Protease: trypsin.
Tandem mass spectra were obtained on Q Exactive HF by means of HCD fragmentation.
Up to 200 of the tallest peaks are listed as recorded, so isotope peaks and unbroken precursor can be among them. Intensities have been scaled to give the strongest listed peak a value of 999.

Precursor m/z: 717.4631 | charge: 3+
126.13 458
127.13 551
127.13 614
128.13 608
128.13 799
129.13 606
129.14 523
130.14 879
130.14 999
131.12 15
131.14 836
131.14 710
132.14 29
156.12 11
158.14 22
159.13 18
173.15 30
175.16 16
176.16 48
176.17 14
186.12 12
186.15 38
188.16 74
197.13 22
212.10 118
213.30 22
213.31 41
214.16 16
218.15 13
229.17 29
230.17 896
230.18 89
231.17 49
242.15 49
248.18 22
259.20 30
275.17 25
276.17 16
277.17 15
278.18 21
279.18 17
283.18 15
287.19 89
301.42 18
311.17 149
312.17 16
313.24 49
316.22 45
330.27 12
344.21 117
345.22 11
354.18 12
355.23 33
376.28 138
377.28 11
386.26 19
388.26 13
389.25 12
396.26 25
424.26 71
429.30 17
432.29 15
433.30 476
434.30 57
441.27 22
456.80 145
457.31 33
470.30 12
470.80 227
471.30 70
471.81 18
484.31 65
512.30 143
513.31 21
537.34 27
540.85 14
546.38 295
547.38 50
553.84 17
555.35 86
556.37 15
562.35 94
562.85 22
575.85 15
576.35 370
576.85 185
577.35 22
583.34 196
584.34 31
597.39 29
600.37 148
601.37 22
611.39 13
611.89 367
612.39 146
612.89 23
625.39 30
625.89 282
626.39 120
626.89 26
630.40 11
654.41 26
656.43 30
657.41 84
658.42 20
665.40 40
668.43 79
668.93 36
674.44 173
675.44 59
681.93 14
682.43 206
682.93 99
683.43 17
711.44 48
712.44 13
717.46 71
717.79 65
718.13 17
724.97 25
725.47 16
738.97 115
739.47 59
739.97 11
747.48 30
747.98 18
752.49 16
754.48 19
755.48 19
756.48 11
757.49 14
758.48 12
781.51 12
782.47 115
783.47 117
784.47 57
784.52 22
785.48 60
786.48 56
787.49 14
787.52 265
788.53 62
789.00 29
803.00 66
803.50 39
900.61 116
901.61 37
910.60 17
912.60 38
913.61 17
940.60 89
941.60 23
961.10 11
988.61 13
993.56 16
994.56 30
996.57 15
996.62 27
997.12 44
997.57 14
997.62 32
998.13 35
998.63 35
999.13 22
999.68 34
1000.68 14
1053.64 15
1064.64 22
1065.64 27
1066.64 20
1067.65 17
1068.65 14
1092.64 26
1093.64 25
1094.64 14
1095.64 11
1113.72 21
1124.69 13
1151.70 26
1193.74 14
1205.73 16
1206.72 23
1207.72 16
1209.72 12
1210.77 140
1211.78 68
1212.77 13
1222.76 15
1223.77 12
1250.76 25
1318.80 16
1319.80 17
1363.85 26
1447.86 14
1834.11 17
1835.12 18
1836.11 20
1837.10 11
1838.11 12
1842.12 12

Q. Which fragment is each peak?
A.
376.28 → y1 +K(tmt)
433.30 → y2 +G
546.38 → y3 +I
674.44 → y4 +Q
787.52 → y5 +L
900.61 → y6 +I
999.68 → y7 +V
1113.72 → y8 +N
1210.77 → y9 +P
784.52 → y10++ +K(tmt)
287.19 → b1 +(tmt)-G
344.21 → b2 +G
441.27 → b3 +P
512.30 → b4 +A
583.34 → b5 +A
940.60 → b6 +K(tmt)
470.80 → b6++
1151.70 → b8 +PN
576.35 → b8++
1250.76 → b9 +V
625.89 → b9++
1363.85 → b10 +I
682.43 → b10++
738.97 → b11++ +L
803.00 → b12++ +Q
656.43 → y4-H2O
657.41 → y4-NH3
1193.74 → y9-NH3
259.20 → a1
316.22 → a2
484.31 → a4
555.35 → a5
912.60 → a6
1222.76 → a9
717.46 → precursor+++
212.10 → int PN
214.16 → int LQ-CO
242.15 → int LQ
311.17 → int PNV
355.23 → int ILQ
424.26 → int PNVI
429.30 → int AK(tmt)
537.34 → int PNVIL
597.39 → int PAAK(tmt)
665.40 → int PNVILQ
668.43 → int K(tmt)PNV
230.17 → cleaved tag
126.13 → reporter
127.13 → reporter
127.13 → reporter
128.13 → reporter
128.13 → reporter
129.13 → reporter
129.14 → reporter
130.14 → reporter
130.14 → reporter
131.14 → reporter
131.14 → reporter
132.14 → reporter isotope
231.17 → cleaved tag isotope
312.17 → int PNV isotope
345.22 → b2 isotope
377.28 → y1 isotope
434.30 → y2 isotope
471.30 → b6++ isotope
471.81 → b6++ 2nd isotope
513.31 → b4 isotope
547.38 → y3 isotope
576.85 → b8++ isotope
577.35 → b8++ 2nd isotope
584.34 → b5 isotope
626.39 → b9++ isotope
626.89 → b9++ 2nd isotope
658.42 → y4-NH3 isotope
675.44 → y4 isotope
682.93 → b10++ isotope
683.43 → b10++ 2nd isotope
717.79 → precursor+++ isotope
718.13 → precursor+++ 2nd isotope
739.47 → b11++ isotope
739.97 → b11++ 2nd isotope
788.53 → y5 isotope
803.50 → b12++ isotope
901.61 → y6 isotope
913.61 → a6 isotope
941.60 → b6 isotope
1000.68 → y7 isotope
1211.78 → y9 isotope
1212.77 → y9 2nd isotope
1223.77 → a9 isotope

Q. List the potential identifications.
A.
- (tmt)-GGPAAK(tmt)PNVILQIGK(tmt) - almost certain, 99%

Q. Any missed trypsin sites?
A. Count: 0.

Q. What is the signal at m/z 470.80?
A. m/z 470.80 is b6++: the first 6 residues (GGPAAK), charge 2+.

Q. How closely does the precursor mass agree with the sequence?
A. Referenced to the computed m/z of 717.4591, the error is +5.5 ppm.